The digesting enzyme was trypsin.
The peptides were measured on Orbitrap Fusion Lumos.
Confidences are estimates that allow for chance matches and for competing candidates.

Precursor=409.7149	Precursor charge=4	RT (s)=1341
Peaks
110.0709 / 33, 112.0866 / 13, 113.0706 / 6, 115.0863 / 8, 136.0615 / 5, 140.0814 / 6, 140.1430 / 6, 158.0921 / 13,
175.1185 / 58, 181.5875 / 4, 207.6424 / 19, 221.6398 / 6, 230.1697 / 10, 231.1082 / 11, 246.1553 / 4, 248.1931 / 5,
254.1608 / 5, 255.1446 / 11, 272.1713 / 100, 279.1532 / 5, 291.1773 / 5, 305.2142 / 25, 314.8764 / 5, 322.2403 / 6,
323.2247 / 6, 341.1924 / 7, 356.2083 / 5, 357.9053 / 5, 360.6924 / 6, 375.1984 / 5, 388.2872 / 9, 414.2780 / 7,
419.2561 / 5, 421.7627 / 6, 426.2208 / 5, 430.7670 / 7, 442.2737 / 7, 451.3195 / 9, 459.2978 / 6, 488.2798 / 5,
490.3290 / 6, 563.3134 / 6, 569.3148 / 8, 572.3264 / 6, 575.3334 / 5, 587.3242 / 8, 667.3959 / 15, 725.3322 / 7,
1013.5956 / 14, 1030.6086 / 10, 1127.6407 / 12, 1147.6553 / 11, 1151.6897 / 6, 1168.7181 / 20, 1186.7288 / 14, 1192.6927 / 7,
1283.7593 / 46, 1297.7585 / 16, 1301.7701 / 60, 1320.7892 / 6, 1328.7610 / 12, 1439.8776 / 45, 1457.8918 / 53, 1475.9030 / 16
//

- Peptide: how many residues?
  Length: 7 residues.

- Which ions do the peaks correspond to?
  {"175.12": "y1 +R", "272.17": "y2 +P", "442.27": "b1 +[TMTpro]-H", "221.64": "b1(2+)", "158.09": "y1-17", "254.16": "y2-18", "255.14": "y2-17", "341.19": "y3-98", "291.18": "b2-17(2+)", "667.40": "b3-98", "414.28": "a1", "110.07": "Imm-H", "112.09": "Imm-R-17", "305.21": "cleaved tag"}

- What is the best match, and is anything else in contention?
  [TMTpro]-HRS[Phospho]K[TMTpro]S[Phospho]PR
Match probability: 99%
Next best: none

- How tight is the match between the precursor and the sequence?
  By calculation the m/z is 409.7149, which means an error of 0.0 ppm.

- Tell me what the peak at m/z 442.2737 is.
  At m/z 442.2737 the ion is b1, which denotes the first residue (H), charge 1+.